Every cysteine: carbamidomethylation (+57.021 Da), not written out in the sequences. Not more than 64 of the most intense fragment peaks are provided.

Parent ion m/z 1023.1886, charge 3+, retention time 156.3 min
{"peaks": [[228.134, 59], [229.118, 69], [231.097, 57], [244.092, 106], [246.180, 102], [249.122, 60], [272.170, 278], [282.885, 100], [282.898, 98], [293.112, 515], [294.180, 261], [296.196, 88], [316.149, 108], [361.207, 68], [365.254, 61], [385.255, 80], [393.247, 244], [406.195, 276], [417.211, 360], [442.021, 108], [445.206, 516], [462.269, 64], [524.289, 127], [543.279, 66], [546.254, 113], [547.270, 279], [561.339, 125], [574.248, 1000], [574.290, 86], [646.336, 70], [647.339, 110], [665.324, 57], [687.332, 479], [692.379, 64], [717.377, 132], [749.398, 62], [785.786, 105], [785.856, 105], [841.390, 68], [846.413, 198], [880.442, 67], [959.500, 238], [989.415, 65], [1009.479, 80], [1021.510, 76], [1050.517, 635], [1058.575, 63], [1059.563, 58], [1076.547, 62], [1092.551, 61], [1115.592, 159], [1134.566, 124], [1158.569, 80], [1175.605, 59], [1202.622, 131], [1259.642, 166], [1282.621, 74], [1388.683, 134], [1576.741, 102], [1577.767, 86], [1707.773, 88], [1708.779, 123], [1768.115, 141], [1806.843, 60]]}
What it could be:
* [Gln->pyro-Glu]-QGLYELLPAPPVVMGMEGSGVIEAVGEDVK (0.99)
Modified residues: cyclisation to pyroglutamate on the N-terminus
Monoisotopic mass: 3066.5294 Da
Mass error: +4.8 ppm
Explained intensity: 73%
Cleavages seen: 20 of 29
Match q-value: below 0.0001
Source protein: Vesicle amine transport 1 (VAT1, A0A671XSC5)
Protein positions: 112-141
Precursor neutral mass: 3066.544 Da
Order not shown by the fragments: Q1-Y4, P8-A9, P10-V12, G15-M16, G26-E27, V29-K30
Labelled peaks: 228.134 [internal-AVG] | 246.180 [y2] | 293.112 [internal-YE] | 294.180 [internal-PPV] | 296.196 [internal-PVV] | 361.207 [y3] | 393.247 [internal-PPVV] | 406.195 [internal-LYE] | 417.211 [a4] | 445.206 [b4] | 462.269 [internal-PAPPV] | 524.289 [internal-PPVVM] | 546.254 [a5] | 547.270 [y5] | 561.339 [internal-PAPPVV] | 574.248 [b5] | 646.336 [y6] | 687.332 [b6] | 717.377 [y7] | 846.413 [y8] | 880.442 [b8-NH3] | 959.500 [y9] | 1050.517 [y21++] | 1058.575 [y10] | 1115.592 [y11] | 1134.566 [y23++] | 1202.622 [y12] | 1259.642 [y13] | 1388.683 [y14] | 1576.741 [y16] | 1707.773 [y17] | 1708.779 [y17 isotope] | 1806.843 [y18]

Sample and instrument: The sample was sourced from Sparus aurata. The sample: material: skin mucus; treatment: hypoxia. Proteolysis: trypsin. Recorded on Q Exactive.